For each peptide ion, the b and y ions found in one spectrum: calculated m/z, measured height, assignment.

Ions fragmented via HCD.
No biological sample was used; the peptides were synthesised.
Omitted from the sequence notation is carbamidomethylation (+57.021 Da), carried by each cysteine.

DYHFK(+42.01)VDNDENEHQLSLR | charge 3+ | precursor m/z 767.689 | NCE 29
<peak mz="175.119" i="33"/> y1
<peak mz="375.235" i="43"/> y3
<peak mz="377.222" i="52"/> y6++
<peak mz="416.156" i="100"/> b3
<peak mz="441.743" i="6"/> y7++
<peak mz="488.319" i="40"/> y4
<peak mz="498.765" i="19"/> y8++
<peak mz="563.225" i="16"/> b4
<peak mz="563.286" i="25"/> y9++
<peak mz="616.378" i="61"/> y5
<peak mz="677.821" i="24"/> y11++
<peak mz="733.330" i="39"/> b5
<peak mz="735.334" i="45"/> y12++
<peak mz="753.437" i="51"/> y6
<peak mz="784.869" i="70"/> y13++
<peak mz="832.399" i="31"/> b6
<peak mz="843.345" i="10"/> b13++
<peak mz="869.921" i="69"/> y14++
<peak mz="882.479" i="10"/> y7
<peak mz="907.374" i="7"/> b14++
<peak mz="943.456" i="72"/> y15++
<peak mz="996.522" i="24"/> y8
<peak mz="1011.985" i="18"/> y16++
<peak mz="1125.565" i="9"/> y9
<peak mz="1176.496" i="25"/> b9
<peak mz="1305.538" i="6"/> b10
<peak mz="1469.661" i="10"/> y12

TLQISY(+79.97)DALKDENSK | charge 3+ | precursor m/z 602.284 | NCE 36
<peak mz="147.113" i="36"/> y1
<peak mz="215.139" i="48"/> b2
<peak mz="234.145" i="31"/> y2
<peak mz="343.198" i="5"/> b3
<peak mz="348.188" i="23"/> y3
<peak mz="360.680" i="4"/> y6++
<peak mz="452.740" i="5"/> y8++
<peak mz="477.230" i="32"/> y4
<peak mz="510.254" i="7"/> y9++
<peak mz="592.257" i="62"/> y5
<peak mz="631.769" i="22"/> y10++
<peak mz="675.285" i="100"/> y11++
<peak mz="720.352" i="65"/> y6
<peak mz="731.827" i="33"/> y12++
<peak mz="833.436" i="32"/> y7
<peak mz="904.473" i="33"/> y8
<peak mz="1019.500" i="23"/> y9
<peak mz="1349.562" i="19"/> y11

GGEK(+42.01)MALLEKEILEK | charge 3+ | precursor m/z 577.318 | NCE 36
<peak mz="115.050" i="13"/> b2
<peak mz="147.113" i="92"/> y1
<peak mz="244.093" i="50"/> b3
<peak mz="276.155" i="63"/> y2
<peak mz="389.239" i="48"/> y3
<peak mz="414.198" i="50"/> b4
<peak mz="501.298" i="18"/> y8++
<peak mz="502.324" i="36"/> y4
<peak mz="545.239" i="18"/> b5
<peak mz="593.358" i="17"/> y10++
<peak mz="616.276" i="54"/> b6
<peak mz="631.366" i="45"/> y5
<peak mz="658.878" i="13"/> y11++
<peak mz="729.360" i="25"/> b7
<peak mz="759.461" i="63"/> y6
<peak mz="888.504" i="100"/> y7
<peak mz="1001.588" i="94"/> y8
<peak mz="1114.672" i="43"/> y9
<peak mz="1185.709" i="18"/> y10